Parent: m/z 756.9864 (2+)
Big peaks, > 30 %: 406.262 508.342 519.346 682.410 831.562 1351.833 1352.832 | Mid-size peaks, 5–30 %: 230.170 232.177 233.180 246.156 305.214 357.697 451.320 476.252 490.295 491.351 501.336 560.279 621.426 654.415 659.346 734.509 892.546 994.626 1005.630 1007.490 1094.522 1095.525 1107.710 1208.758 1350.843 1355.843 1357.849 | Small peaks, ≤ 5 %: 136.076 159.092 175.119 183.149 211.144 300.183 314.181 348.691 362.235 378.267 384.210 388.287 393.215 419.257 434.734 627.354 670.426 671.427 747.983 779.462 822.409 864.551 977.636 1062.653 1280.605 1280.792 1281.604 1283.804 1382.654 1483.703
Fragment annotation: 136.076: Y immonium, 183.149: internal PI-CO, 211.144: internal PI, 305.214: whole tag, 378.267: a1, 406.262: b1, 451.320: y1, 491.351: a2, 501.336: b2-H2O, 508.342: y2, 519.346: b2, 621.426: y3, 654.415: a3, 682.410: b3, 734.509: y4, 747.983: precursor-H2O++, 779.462: b4, 831.562: y5, 864.551: a5, 892.546: b5, 977.636: a6, 994.626: y6, 1005.630: b6, 1062.653: b7, 1107.710: y7
Possible identities:
1) [+304.2071]-TLYPIIGK[+304.2071] (prob. 99%)
Modifications: a TMTpro tag on the N-terminus and a TMTpro tag on K8; Calculated monoisotopic mass: 1511.9572 Da; Precursor mass error: +0.7 ppm; Bond coverage: 7 of 7; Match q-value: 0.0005; Species: Mus musculus; Precursor neutral mass: 1511.958 Da; Order not shown by the fragments: none

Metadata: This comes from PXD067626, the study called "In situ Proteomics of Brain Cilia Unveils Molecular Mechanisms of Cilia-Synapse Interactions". Species: Mus musculus. Experimental condition: extract: streptavidin-enriched biotinylated proteins; fraction: fraction 10. The digestion used trypsin. Fragmentation was done with HCD.